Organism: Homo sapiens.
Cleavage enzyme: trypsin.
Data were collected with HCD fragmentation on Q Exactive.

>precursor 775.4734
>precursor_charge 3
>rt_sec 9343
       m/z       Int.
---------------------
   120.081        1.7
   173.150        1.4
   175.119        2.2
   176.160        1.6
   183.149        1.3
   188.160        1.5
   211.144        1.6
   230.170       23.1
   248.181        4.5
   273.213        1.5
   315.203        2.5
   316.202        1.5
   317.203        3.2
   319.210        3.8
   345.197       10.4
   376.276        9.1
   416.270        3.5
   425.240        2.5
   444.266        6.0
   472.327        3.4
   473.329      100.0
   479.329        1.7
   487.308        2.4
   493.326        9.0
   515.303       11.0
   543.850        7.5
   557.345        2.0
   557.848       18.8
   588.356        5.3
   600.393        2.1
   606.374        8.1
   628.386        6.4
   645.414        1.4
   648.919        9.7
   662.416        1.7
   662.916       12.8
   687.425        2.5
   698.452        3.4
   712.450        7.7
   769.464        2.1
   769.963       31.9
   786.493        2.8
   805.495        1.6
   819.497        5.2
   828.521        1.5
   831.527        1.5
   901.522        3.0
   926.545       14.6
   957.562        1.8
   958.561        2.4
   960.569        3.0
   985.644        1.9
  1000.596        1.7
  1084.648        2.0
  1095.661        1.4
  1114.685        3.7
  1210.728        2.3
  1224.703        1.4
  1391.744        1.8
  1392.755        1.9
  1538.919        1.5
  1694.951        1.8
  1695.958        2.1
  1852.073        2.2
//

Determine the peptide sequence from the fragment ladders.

Precursor at m/z 775.4734 and 3+, hence neutral mass 2323.398 Da.

Reading the y ions from the C-terminus, with water plus a proton (19.018) as the start:
y1 376.276: +357.258 = K(+229.16)
y2 473.329: +97.053 = P
y3 588.356: +115.027 = D
y4 687.425: +99.069 = V
y5 786.493: +99.068 = V
y6 901.522: +115.029 = D
y7 1000.596: +99.074 = V
y9 1210.728: +210.132 = a gap, perhaps L/I + P
Subtract the last y ion from the whole peptide (MH+): 1113.68 = a gap, not read here

Starting from a proton (1.007), the b series reads from the N-terminus:
b1 345.197: +344.190 = D with the terminal +229.16
b2 444.266: +99.069 = V
b3 515.303: +71.037 = A
b4 628.386: +113.083 = L/I
b5 985.644: +357.258 = K(+229.16)
b6 1114.685: +129.041 = E
b? 1538.919: +424.234 = a gap, not read here
b? 1852.073: +313.154 = a gap, not read here
Last b ion to MH+ minus water: 454.32 = a gap, perhaps K(+229.16) + P

These singly charged ions give only part of the sequence: [TMT6plex]-DVALK[TMT6plex]E<gap 210.132>VDVVDPK[TMT6plex]. Each L may be isoleucine.

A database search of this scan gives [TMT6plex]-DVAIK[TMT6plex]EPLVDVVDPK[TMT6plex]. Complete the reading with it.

PL weighs 210.137, for the gap of 210.132.
The peptide's calculated mass is 2323.397 Da.

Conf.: 99%
Peak annotations: [(376.276, "y1 +K[TMT6plex]"), (473.329, "y2 +P"), (588.356, "y3 +D"), (687.425, "y4 +V"), (786.493, "y5 +V"), (901.522, "y6 +D"), (1000.596, "y7 +V"), (557.345, "y8^2+ +L"), (1210.728, "y9 +P"), (345.197, "b1 +[TMT6plex]-D"), (444.266, "b2 +V"), (515.303, "b3 +A"), (628.386, "b4 +I"), (985.644, "b5 +K[TMT6plex]"), (493.326, "b5^2+"), (1114.685, "b6 +E"), (557.848, "b6^2+"), (606.374, "b7^2+ +P"), (662.916, "b8^2+ +L"), (712.450, "b9^2+ +V"), (1538.919, "b10 +D"), (769.963, "b10^2+"), (819.497, "b11^2+ +V"), (1852.073, "b13 +VD"), (926.545, "b13^2+"), (1095.661, "y8-H2O"), (317.203, "a1"), (416.270, "a2"), (487.308, "a3"), (600.393, "a4"), (769.464, "parent-H2O^3+"), (183.149, "internal-PL-CO"), (211.144, "internal-PL"), (425.240, "internal-PLVD"), (230.170, "cleaved tag")]